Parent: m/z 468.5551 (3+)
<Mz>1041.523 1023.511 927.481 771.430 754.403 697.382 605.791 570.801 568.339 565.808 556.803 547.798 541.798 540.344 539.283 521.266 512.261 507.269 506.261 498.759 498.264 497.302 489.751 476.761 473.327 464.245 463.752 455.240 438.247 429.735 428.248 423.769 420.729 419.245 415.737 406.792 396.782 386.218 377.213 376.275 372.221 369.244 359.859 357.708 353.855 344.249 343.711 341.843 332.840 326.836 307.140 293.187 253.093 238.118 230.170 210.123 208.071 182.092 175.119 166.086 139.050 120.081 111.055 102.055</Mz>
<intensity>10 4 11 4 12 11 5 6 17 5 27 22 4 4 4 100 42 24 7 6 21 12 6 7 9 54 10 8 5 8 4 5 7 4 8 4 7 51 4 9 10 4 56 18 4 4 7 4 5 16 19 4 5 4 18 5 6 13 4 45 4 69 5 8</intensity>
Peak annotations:
166.086,y1
293.187,b4(2+)
357.708,b5(2+)
771.430,b6
386.218,b6(2+)
429.735,b7(2+)
497.302,b3-NH3
568.339,b4-NH3
697.382,b5-NH3
754.403,b6-NH3
377.213,b6-H2O(2+)
420.729,b7-H2O(2+)
927.481,b8-H3PO4
464.245,b8-H3PO4(2+)
1041.523,b9-H3PO4
521.266,b9-H3PO4(2+)
570.801,b10-H3PO4(2+)
102.055,E immonium
120.081,F immonium
230.170,tag ion
Top hit: [TMT6plex]-RAGAEGSS[Phospho]NVF
Reliability: favoured, 65%
Could also be: [TMT6plex]-RAGAEGS[Phospho]SNVF, outside chance, 35%
Too few site-determining ions to place the modification firmly.
Protein's organism: Mus musculus
Measured neutral mass: 1402.643 Da

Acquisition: Organism(s): Mus musculus. Experimental condition: strain: C57BL/6J; material: quadriceps muscle; extract: TiO2 phosphopeptide enrichment (acetyl-lysine flow-through); sex: female; mixed groups: young, aged, aged + Corylin, pooled reference. Protein cleavage by trypsin. Instrument = Orbitrap Fusion Lumos.